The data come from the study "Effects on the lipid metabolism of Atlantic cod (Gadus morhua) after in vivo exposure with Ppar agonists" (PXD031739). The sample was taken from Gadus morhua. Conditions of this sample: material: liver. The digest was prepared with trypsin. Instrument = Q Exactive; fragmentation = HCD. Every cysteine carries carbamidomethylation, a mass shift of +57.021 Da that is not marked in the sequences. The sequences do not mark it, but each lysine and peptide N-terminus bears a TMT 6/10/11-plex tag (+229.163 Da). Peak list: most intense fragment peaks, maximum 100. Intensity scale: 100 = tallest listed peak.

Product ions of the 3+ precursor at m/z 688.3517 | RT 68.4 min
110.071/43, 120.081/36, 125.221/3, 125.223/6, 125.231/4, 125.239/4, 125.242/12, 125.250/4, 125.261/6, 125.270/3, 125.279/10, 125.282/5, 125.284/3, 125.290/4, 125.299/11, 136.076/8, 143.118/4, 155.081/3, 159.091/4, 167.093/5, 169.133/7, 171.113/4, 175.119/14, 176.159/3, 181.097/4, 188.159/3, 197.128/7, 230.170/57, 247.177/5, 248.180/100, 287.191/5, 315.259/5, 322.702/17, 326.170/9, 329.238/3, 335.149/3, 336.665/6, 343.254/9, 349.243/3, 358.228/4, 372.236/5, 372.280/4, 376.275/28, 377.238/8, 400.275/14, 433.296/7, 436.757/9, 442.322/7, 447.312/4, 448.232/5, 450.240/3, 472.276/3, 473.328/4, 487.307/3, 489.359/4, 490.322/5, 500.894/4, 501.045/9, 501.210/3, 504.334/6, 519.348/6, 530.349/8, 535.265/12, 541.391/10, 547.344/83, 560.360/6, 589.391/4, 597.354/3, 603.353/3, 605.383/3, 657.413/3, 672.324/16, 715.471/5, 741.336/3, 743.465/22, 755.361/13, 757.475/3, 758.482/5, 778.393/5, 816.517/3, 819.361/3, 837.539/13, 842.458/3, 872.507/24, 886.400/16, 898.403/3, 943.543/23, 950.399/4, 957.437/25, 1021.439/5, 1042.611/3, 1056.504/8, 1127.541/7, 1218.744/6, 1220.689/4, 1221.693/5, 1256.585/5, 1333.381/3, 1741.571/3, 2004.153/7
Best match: GLFPVEAVAMM(ox)HSICR
Match confidence: 0.95
Could also be: none close
Modifications: oxidation on M11
Elemental formula: C87[13C]4H148N23[15N]O24S3
Mass error: -1.6 ppm
Explained intensity: 49%
Bonds covered: 14 of 15
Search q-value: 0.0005
Protein: Pyruvate kinase (pklr, A0A8C4ZWN1)
Species: Gadus morhua
Measured neutral mass: 2062.033 Da
Order not shown by the fragments: P4-V5
Peak annotations: {"y1": 175.119, "y2": 335.149, "y3": 448.232, "y4": 535.265, "y5": 672.324, "y5++": 336.665, "y6": 819.361, "y7": 950.399, "y8": 1021.439, "b1": 287.191, "b2": 400.275, "b3": 547.344, "b5": 743.465, "b6": 872.507, "b7": 943.543, "b8": 1042.611, "y6-CH4SO": 755.361, "y7-CH4SO": 886.400, "y8-CH4SO": 957.437, "y9-CH4SO": 1056.504, "y10-CH4SO": 1127.541, "y11-CH4SO": 1256.585, "a2": 372.280, "a3": 519.348, "a5": 715.471, "int(PVE)": 326.170, "imm. H": 110.071, "imm. F": 120.081, "intact tag": 230.170}